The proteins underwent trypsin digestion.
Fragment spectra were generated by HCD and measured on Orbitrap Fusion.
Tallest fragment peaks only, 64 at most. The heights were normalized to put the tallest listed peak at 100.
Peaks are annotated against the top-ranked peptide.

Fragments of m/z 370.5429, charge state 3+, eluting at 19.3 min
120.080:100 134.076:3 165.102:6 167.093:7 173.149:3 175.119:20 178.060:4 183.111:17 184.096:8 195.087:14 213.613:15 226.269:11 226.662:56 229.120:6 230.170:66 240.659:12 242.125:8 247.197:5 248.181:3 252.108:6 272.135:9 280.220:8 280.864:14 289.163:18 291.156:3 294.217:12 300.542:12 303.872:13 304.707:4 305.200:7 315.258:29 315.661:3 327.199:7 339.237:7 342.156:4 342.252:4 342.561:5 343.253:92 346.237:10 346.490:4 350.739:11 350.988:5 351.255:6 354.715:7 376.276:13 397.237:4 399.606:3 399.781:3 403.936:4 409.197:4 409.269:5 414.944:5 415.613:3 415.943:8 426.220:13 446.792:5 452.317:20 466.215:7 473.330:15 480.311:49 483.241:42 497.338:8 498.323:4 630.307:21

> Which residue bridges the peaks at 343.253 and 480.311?
Measured gap 137.058 versus residue mass 137.059: a match to histidine (H).

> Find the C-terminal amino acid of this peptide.
The residue is arginine (R).

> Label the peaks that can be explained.
| m/z | ion |
|---|---|
| 120.080 | Imm-F |
| 167.093 | internal GH-CO |
| 175.119 | y1 |
| 195.087 | internal GH |
| 213.613 | y3^2 |
| 230.170 | cleaved tag |
| 240.659 | b2^2 |
| 242.125 | y4^2 |
| 252.108 | internal HN |
| 272.135 | y2-NH3 |
| 289.163 | y2 |
| 315.258 | a1 |
| 315.661 | y5^2 |
| 342.156 | internal HFG |
| 343.253 | b1 |
| 409.197 | y3-NH3 |
| 426.220 | y3 |
| 452.317 | a2 |
| 466.215 | y4-NH3 |
| 480.311 | b2 |
| 483.241 | y4 |
| 630.307 | y5 |

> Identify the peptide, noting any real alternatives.
(tmt)-LHFGHNR
Probability: 0.99

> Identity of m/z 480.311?
At m/z 480.311: b2, corresponding to the first 2 residues (LH), charge 1+.